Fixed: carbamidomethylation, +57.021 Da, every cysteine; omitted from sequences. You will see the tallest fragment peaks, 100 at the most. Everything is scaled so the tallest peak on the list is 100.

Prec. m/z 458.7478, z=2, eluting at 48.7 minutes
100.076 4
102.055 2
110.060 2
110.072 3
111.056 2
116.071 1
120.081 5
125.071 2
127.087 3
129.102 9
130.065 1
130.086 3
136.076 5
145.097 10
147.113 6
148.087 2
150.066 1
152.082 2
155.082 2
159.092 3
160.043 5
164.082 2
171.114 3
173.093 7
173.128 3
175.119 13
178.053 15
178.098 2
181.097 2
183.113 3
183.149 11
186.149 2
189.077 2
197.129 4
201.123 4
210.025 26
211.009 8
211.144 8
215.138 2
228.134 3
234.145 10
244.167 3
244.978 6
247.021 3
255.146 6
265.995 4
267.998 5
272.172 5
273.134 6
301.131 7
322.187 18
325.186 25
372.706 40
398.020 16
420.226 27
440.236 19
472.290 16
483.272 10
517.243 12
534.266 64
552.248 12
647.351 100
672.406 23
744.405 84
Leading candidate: ATPLNWSK 99%
Mods: none; Theoretical neutral mass: 915.4814 Da; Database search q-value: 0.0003; Precursor neutral mass: 915.481 Da; Stretches of unproven order: A1-T2
Peak assignments: y1-H2O (129.102) | y1-NH3 (130.086) | a2 (145.097) | y1 (147.113) | b2-H2O (155.082) | imm. W (159.092) | b2 (173.093) | int(PL-CO) (183.149) | int(PL) (211.144) | int(LN) (228.134) | y2 (234.145) | int(NW-CO) (273.134) | int(NW) (301.131) | int(PLN) (325.186) | y6 2+ (372.706) | y3 (420.226) | y4-NH3 (517.243) | y4 (534.266) | y5 (647.351) | y6 (744.405)

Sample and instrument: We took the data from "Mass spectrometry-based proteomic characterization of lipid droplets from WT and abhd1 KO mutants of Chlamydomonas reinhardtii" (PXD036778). The sample analysed here came from Chlamydomonas reinhardtii. Sample details: material: isolated lipid droplets; treatment: nitrogen starvation; genotype: abhd1-1 knockout. Digestion was done with trypsin. Acquisition instrument: Q Exactive HF.